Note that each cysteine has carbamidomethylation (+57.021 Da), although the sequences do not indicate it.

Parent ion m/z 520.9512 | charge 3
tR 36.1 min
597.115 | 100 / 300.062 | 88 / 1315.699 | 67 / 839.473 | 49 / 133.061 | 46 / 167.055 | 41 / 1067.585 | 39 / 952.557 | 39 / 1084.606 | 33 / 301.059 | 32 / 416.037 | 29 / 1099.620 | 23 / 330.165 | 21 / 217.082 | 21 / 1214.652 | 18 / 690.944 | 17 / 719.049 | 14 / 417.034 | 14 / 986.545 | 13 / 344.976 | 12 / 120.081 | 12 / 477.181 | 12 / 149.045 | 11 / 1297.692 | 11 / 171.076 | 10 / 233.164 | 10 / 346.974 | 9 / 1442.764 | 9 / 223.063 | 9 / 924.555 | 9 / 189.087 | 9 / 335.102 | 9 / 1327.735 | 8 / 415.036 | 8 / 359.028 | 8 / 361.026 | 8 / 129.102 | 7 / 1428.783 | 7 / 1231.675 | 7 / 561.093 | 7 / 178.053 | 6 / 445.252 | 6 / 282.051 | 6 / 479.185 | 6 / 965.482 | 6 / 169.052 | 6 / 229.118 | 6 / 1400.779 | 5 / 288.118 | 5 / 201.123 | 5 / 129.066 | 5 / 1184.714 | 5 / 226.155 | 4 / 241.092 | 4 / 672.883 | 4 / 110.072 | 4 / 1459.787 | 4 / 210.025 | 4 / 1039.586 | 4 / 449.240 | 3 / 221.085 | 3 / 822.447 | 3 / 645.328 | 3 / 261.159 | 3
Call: TDLFPKTRIQDLN, probability 99%
Theoretical neutral mass: 1559.8308 Da; Intensity explained: 33%; Backbone bonds with an ion: 6 of 12; From protein: Serglycin (SRGN, P10124); Species: Homo sapiens; Observed mass: 1559.832 Da; Order taken from the database: P5-D11
Peak assignments: y1 = 133.061, y9 = 1084.606, y10 = 1231.675, y11++ = 672.883, y12 = 1459.787, b2 = 217.082, b3 = 330.165, b11 = 1315.699, b12 = 1428.783, y2-NH3 = 229.118, y9-NH3 = 1067.585, y10-NH3 = 1214.652, y11-NH3 = 1327.735, y12-NH3 = 1442.764, b11-H2O = 1297.692, a2 = 189.087, a12 = 1400.779, Imm-F = 120.081

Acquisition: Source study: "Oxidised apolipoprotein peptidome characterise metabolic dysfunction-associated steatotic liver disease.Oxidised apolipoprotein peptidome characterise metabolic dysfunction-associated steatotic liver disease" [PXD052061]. Species: Homo sapiens. Experimental condition: material: serum. Protease treatment was omitted before the peptides were measured. Data acquired on Q Exactive.